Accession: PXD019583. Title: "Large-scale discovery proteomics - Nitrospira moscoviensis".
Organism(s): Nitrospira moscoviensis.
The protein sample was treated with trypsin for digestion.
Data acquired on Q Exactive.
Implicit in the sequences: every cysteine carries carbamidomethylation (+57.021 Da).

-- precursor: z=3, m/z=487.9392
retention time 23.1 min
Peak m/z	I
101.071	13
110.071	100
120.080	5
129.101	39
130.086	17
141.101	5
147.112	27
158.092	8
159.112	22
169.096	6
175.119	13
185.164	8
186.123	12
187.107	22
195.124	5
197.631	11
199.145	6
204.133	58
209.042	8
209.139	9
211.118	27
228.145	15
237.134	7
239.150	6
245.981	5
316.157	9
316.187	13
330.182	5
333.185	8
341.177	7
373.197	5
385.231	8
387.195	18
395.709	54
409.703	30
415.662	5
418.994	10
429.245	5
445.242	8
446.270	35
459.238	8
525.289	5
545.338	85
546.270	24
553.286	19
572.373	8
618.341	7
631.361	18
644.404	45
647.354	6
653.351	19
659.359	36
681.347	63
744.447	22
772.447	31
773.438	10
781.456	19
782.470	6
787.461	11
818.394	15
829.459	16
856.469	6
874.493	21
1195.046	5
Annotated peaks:
immonium Q 101.071
immonium H 110.071
y(1)-17 158.092
y(1) 175.119
int VV 199.145
int HV-28 209.139
b(2)-17 211.118
b(2) 228.145
int HV 237.134
y(3)-17 316.157
y(3) 333.185
b(6)^2 341.177
b(7)^2 409.703
y(4)-17 429.245
y(4) 446.270
b(8)^2 459.238
a(5) 525.289
y(5) 545.338
b(5) 553.286
y(6) 644.404
a(6) 653.351
b(6) 681.347
y(7) 781.456
b(7) 818.394
Ranked matches:
1. ARPPMQHVVITGR: confident, 99%
Mass error: -5.2 ppm
Share of listed intensity explained: 48%
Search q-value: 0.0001
From protein: corrinoid adenosyltransferase (cobO, A0A0K2GCC1)
Precursor neutral mass: 1460.796 Da
Residues the ladder does not order: A1-R2, P3-M5, T11-G12